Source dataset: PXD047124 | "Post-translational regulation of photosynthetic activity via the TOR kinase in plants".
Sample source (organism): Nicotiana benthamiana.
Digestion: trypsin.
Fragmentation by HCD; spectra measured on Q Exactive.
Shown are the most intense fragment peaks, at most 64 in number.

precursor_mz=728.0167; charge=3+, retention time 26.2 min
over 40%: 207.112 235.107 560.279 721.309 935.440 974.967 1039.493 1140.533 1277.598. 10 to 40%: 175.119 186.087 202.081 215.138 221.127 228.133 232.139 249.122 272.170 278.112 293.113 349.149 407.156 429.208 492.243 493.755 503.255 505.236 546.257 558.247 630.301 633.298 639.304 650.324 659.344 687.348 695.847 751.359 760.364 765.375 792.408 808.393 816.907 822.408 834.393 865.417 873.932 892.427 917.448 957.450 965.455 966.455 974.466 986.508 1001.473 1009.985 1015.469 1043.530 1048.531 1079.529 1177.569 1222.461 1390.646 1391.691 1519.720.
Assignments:
  175.119 y1
  272.170 y2
  650.324 y5
  892.427 y7
  1039.493 y8
  1140.533 y9
  1277.598 y10
  639.304 y10^2
  695.847 y11^2
  1519.720 y12
  760.364 y12^2
  816.907 y13^2
  873.932 y14^2
  917.448 y15^2
  974.466 y16^2
  1009.985 y17^2
  235.107 b2
  349.149 b3
  633.298 y5-NH3
  630.301 y10-H2O^2
  751.359 y12-H2O^2
  808.393 y13-NH3^2
  965.455 y16-H2O^2
  1001.473 y17-NH3^2
  207.112 a2
  186.087 int. AN
  202.081 int. NS
  221.127 int. TF-CO
  228.133 int. NI
  249.122 int. TF
  429.208 int. NSNI
  974.967 y16^2 13C
Possible sequences:
* YANSNIEIHTFNQSQYPR	high
Formula: C96H140N28O31
Theoretical neutral mass: 2181.0239 Da
Precursor mass error: +2.0 ppm
Explained intensity: 56%
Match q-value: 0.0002
Neutral mass: 2181.028 Da
Stretches of unproven order: N12-Q13, S14-Y16
Likely also present: GGYEITITDASDGR (2+), giving y2 232.139, b3 278.112, b4 407.156, y5 505.236, y7 721.309, y8 834.393, y9 935.440, y10 1048.531, y11 1177.569